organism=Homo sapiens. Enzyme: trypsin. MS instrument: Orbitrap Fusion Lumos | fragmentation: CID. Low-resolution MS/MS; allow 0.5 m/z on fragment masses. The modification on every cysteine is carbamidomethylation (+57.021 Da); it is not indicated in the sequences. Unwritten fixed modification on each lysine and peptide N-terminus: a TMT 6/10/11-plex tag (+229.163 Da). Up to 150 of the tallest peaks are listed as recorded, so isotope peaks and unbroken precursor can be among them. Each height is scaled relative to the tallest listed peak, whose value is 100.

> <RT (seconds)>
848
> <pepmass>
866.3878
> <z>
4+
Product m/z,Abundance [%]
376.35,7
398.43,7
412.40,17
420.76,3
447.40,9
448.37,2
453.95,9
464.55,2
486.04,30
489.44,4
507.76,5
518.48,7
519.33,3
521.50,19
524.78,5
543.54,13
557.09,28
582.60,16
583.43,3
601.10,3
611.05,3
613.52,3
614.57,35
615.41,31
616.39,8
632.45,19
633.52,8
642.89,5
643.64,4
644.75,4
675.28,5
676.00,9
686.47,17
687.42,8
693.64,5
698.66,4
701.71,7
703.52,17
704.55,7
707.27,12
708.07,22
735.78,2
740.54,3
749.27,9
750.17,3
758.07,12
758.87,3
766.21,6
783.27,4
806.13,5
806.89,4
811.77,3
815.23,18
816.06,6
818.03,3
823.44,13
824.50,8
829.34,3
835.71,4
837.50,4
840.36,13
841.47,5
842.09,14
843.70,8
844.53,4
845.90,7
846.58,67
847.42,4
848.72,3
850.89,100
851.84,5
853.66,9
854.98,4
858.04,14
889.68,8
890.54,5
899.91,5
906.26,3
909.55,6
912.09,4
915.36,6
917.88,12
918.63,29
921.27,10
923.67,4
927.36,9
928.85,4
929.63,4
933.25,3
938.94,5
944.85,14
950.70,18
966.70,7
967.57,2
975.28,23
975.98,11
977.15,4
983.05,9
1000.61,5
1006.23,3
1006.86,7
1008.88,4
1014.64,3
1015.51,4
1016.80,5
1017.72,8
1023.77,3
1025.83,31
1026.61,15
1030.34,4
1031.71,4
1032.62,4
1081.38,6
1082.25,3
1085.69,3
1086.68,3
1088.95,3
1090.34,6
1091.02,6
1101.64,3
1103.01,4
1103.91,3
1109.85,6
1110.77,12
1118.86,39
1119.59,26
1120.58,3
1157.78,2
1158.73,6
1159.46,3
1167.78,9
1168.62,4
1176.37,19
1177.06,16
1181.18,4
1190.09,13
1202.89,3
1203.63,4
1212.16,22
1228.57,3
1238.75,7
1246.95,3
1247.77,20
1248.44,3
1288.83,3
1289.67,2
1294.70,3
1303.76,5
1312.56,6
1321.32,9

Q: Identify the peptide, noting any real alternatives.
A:
1) QAGEAHM[Oxidation]AADGETNGSCENSDASSHANAAK, probability 99%

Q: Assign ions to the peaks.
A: 376.35 y(1), 447.40 y(2), 518.48 y(3), 632.45 y(4), 703.52 y(5), 1014.64 y(8), 1085.69 y(9), 543.54 y(9)^2, 917.88 y(16)^2, 975.28 y(17)^2, 1025.83 y(18)^2, 1118.86 y(20)^2, 1176.37 y(21)^2, 686.47 b(5), 823.44 b(6), 486.04 b(7)^2, 521.50 b(8)^2, 557.09 b(9)^2, 614.57 b(10)^2, 758.07 b(13)^2, 843.70 b(15)^2, 412.40 b(6)^2 or b(2)-17, 448.37 y(2) iso1, 519.33 y(3) iso1, 633.52 y(4) iso1, 687.42 b(5) iso1, 704.55 y(5) iso1, 824.50 b(6) iso1

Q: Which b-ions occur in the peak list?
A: b5, b6, b7, b8, b9, b10, b13 and b15.

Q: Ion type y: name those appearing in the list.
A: y1, y2, y3, y4, y5, y8, y9, y16, y17, y18, y20 and y21.

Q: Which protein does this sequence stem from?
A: Histone-lysine N-methyltransferase EHMT1 (EHMT1, Q9H9B1), residues 42 to 71.

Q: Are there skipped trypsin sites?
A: Missed sites: 0.